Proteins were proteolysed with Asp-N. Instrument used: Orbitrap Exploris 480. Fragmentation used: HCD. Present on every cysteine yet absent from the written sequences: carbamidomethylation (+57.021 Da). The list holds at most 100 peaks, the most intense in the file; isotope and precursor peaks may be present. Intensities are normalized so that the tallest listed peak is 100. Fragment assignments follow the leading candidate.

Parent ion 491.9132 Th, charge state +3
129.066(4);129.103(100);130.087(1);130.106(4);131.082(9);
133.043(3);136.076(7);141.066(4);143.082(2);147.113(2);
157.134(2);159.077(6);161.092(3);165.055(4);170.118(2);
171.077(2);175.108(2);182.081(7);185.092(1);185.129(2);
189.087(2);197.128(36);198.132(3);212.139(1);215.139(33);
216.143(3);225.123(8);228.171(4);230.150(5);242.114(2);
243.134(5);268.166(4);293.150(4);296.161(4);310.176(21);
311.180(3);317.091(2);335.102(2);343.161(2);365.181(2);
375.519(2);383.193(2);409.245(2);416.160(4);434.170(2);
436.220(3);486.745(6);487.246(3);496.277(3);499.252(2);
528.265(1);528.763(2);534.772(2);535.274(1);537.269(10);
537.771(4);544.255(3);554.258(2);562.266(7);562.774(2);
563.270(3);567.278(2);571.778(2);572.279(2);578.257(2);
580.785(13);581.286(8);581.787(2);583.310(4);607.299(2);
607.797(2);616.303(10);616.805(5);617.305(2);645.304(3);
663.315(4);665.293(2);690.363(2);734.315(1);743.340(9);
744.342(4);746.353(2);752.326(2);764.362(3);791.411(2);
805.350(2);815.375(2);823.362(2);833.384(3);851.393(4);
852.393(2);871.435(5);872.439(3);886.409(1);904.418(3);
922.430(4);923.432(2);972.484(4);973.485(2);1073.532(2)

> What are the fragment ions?
immonium C(cam) = 133.04; immonium Y = 136.08; y1 = 182.08; a2 = 215.14; a2 13C = 216.14; b2-H2O = 225.12; b2 = 243.13; y2-NH3 = 293.15; b3-H2O = 296.16; y2 = 310.18; y2 13C = 311.18; CSS-H2O internal = 317.09; CSS internal = 335.10; b4-H2O = 383.19; y3 = 409.25; CSSV internal = 434.17; y7 2+ = 436.22; y8 2+ = 486.75; y8 2+ 13C = 487.25; y4 = 496.28; y9-H2O 2+ = 528.27; y9-H2O 2+ 13C = 528.76; y9 2+ = 537.27; y9 2+ 13C = 537.77; y10-H2O 2+ = 571.78; y10-H2O 2+ 13C = 572.28; y10 2+ = 580.79; y10 2+ 13C = 581.29; y10 2+ 13C2 = 581.79; y5 = 583.31; y11-H2O 2+ = 607.30; y11-H2O 2+ 13C = 607.80; y11 2+ = 616.30; y11 2+ 13C = 616.81; y11 2+ 13C2 = 617.31; y6 = 743.34; y6 13C = 744.34; y7 = 871.44; y7 13C = 872.44; y8 = 972.48; y8 13C = 973.49; y9 = 1073.53

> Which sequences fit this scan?
ELASTTKCSSVKY
Confidence: 99%

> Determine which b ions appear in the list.
b2.

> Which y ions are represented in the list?
y1, y2, y3, y4, y5, y6, y7, y8, y9, y10 and y11.

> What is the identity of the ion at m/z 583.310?
m/z 583.310 is assigned as y5, that is, the last 5 residues (SSVKY), charge 1+.

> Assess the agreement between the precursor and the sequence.
Referenced to the computed m/z of 491.9133, the error is -0.2 ppm.